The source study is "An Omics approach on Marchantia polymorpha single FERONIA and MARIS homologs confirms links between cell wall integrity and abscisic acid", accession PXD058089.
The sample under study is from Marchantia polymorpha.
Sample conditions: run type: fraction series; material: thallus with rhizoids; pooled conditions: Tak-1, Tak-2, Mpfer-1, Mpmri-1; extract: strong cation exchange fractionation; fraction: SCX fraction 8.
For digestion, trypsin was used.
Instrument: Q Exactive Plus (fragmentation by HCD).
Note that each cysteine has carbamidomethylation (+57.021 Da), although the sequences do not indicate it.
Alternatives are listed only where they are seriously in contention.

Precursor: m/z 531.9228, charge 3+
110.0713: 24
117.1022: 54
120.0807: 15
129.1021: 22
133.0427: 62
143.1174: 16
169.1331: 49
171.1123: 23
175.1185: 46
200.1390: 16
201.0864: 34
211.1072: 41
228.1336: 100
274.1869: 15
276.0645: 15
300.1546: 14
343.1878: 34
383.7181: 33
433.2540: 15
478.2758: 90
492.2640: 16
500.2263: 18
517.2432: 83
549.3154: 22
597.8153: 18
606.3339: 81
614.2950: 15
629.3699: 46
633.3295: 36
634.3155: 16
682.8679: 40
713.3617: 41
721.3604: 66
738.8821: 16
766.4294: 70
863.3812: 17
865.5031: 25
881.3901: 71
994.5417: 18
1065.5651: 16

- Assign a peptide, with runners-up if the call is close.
  KDLCPVCDGAGFVR
How sure: secure

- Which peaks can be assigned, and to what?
  175.1185  y1
274.1869  y2
478.2758  y4
549.3154  y5
606.3339  y6
721.3604  y7
881.3901  y8
517.2432  b4
614.2950  b5
713.3617  b6
863.3812  y8-18
120.0807  immonium F
133.0427  immonium C(cam)

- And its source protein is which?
  Uncharacterized protein (AXG93_942s1090, A0A176WEB0), residues 89 to 102.

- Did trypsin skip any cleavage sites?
  n = 1; after K1.